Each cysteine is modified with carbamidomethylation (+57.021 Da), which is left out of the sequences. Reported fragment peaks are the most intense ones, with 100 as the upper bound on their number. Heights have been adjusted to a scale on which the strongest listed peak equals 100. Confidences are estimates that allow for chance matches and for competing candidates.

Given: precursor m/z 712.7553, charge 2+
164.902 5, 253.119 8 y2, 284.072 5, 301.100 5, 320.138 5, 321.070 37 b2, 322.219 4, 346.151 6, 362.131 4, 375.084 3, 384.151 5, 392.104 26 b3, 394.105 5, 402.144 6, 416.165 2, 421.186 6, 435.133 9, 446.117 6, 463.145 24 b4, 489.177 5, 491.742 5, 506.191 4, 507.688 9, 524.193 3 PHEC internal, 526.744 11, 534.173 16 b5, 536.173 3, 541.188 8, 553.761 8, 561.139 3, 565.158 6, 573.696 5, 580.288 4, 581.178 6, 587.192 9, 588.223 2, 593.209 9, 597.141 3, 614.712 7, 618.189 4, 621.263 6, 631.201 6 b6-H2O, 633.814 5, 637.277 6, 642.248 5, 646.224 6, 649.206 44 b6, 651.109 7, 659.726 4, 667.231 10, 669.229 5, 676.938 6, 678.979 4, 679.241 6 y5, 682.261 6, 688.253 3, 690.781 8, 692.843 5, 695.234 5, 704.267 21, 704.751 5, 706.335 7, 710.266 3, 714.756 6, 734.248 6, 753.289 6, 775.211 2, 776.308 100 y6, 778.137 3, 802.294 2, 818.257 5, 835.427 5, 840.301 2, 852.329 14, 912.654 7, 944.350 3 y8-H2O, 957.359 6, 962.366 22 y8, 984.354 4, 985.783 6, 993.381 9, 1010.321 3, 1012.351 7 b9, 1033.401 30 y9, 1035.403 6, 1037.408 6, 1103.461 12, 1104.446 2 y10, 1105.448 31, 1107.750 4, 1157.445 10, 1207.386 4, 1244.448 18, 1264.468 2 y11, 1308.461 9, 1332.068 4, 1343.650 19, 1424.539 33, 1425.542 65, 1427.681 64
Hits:
1) CCAAADPHECYA [0.99]
Mods: only the fixed ones | Cleavages seen: 9 of 11 | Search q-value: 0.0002 | From protein: Albumin (ALB, P02768) | Residues: 384-395 | Species: Homo sapiens | Termini: one end was not made by the enzyme | Residues whose order the peaks leave open: H8-E9, Y11-A12

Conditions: Biological source: Homo sapiens. Protease used: trypsin. The data come from maXis.